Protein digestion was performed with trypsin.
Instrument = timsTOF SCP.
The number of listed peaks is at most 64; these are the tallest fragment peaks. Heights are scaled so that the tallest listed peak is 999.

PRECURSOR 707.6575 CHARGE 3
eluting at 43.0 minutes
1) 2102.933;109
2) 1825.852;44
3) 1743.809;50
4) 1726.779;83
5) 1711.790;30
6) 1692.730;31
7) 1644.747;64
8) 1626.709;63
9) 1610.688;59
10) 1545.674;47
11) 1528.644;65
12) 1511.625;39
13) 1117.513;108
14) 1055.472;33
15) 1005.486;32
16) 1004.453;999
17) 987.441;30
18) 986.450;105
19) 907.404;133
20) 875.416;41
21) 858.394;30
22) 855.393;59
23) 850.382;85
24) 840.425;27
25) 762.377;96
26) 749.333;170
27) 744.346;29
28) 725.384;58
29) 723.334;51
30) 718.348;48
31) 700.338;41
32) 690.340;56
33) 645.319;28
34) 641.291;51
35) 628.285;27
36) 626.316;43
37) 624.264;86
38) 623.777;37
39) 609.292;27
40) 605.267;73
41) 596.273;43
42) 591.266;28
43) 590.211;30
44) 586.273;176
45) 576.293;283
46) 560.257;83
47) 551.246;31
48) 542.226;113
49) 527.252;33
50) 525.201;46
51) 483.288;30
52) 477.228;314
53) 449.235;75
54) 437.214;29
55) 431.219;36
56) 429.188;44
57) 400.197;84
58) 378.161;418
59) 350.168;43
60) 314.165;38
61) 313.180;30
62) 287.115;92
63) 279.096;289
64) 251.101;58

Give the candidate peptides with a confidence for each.
YDVVVNANQNPGTYWIHM
Est. probability: 99%

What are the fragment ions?
1004.453 y8, 378.161 b3, 477.228 b4, 279.096 b2, 576.293 b5, 586.273 y4, 749.333 y5, 907.404 y7, 1117.513 b10, 986.450 b9-NH3, 287.115 y2, 850.382 y6, 400.197 y3, 1726.779 y15-NH3, 449.235 a4, 605.267 int PGTYW, 1528.644 y13-NH3, 1644.747 y14, 251.101 a2, 690.340 b6, 1743.809 y15, 718.348 int PGTYWI, 1545.674 y13, 1825.852 y16-NH3, 350.168 a3, 875.416 b8, 314.165 int DVV, 623.777 y10²⁺, 858.394 b8-NH3, 744.346 b7-NH3

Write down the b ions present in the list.
b2, b3, b4, b5, b6, b8 and b10.

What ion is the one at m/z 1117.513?
What appears at m/z 1117.513 is b10, namely the first 10 residues (YDVVVNANQN), charge 1+.

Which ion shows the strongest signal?
Ion y8 is the peak at m/z 1004.453: the last 8 residues (PGTYWIHM), charge 1+.